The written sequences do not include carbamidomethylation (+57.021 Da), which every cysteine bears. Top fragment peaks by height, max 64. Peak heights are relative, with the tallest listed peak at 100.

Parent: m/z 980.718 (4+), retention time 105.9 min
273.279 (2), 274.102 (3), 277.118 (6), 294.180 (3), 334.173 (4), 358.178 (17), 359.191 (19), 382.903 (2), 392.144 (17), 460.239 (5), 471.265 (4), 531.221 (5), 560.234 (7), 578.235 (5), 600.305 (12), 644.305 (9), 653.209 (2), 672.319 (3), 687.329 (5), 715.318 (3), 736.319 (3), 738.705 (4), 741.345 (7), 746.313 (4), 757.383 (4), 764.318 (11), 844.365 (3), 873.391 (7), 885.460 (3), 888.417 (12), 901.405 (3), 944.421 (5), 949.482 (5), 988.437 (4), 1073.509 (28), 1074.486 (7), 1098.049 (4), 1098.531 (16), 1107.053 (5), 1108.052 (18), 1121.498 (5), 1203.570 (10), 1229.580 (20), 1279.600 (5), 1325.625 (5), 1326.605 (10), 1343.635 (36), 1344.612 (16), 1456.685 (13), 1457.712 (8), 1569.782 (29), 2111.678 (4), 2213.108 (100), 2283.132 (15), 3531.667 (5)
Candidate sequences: {"SVFEDWPLM[+15.9949]LESGEAPSMTNILINGVGQFGSHTPDK": "90%"}
Modified residues: oxidation on M9
Chemical formula: C173H263N43O57S2
Matched intensity: 72%
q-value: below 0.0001
Protein match: Multicopper oxidase (SMACR_03042, A0A8S8ZTW7)
Organism: Sordaria macrospora
Neutral mass: 3918.843 Da
Residues whose order the peaks leave open: S1-F3, E4-D5, P7-M9, L10-A15, P16-M18, T19-I21, G25-V26, G27-Q28, G30-H32, P34-K36
Interpreted peaks:
- y3, 359.191
- y4, 460.239
- y7, 741.345
- y8, 888.417
- y10, 1073.509
- y12, 1229.580
- y13, 1343.635
- y13 2+, 672.319
- y15, 1569.782
- y18 2+, 949.482
- y21, 2213.108
- y21 2+, 1107.053
- b3, 334.173
- b5, 578.235
- b6, 764.318
- b9, 1121.498
- y13-H2O, 1325.625
- y13-NH3, 1326.605
- y21-H2O 2+, 1098.049
- y21-NH3 2+, 1098.531
- b5-H2O, 560.234
- b6-H2O, 746.313
- internal-ESG, 274.102
- internal-FE, 277.118
- internal-PLM[+15.9949], 358.178
- internal-FED, 392.144
- internal-PLM[+15.9949]L, 471.265
- internal-PSMTN, 531.221
- internal-PLM[+15.9949]LE, 600.305
- internal-PSMTNI, 644.305

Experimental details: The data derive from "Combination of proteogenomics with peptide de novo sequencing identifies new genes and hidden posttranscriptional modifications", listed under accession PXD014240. organism=Sordaria macrospora. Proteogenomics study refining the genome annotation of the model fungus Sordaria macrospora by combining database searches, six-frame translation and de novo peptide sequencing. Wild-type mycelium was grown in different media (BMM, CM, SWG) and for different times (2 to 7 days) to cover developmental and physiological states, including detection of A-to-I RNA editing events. Experimental condition: strain: R19027 (wild type); genotype: wild type; genome: PRJNA391581; material: mycelium; time: 7 days; medium: BMM liquid medium; method: trypsin digestion, pH 8. The sample was digested using trypsin.